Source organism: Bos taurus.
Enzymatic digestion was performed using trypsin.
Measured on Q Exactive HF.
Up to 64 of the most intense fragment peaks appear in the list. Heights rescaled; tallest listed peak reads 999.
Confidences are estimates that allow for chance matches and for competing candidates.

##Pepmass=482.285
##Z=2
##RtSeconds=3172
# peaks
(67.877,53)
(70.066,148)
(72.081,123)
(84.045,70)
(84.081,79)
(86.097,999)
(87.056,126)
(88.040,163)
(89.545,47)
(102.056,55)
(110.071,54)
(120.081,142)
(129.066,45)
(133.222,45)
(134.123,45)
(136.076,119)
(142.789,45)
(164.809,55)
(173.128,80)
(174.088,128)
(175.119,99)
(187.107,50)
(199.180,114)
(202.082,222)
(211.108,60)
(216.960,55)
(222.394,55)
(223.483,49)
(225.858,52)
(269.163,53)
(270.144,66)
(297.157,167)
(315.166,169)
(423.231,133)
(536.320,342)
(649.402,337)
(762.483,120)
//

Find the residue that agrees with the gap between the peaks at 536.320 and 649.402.
The gap equals 113.082 and corresponds to leucine or isoleucine (L/I), which has a residue mass of 113.084.

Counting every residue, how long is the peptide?
Residue count: 8.

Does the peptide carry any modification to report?
No reportable modification.

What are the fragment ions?
mz,ion
86.097,imm. L/I
536.320,y4
649.402,y5
202.082,b2
315.166,b3
297.157,b3-H2O
120.081,imm. F
423.231,y3
174.088,a2
87.056,a1
762.483,y6
175.119,y1

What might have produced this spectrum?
{"NSIILTFR": 0.99}

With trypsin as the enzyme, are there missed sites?
No missed sites.

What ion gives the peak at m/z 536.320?
m/z 536.320 is y4: the last 4 residues (LTFR), charge 1+.

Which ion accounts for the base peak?
The identity of the m/z 86.097 peak is imm. L/I: the immonium ion of leucine or isoleucine.

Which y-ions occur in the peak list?
y1, y3, y4, y5 and y6.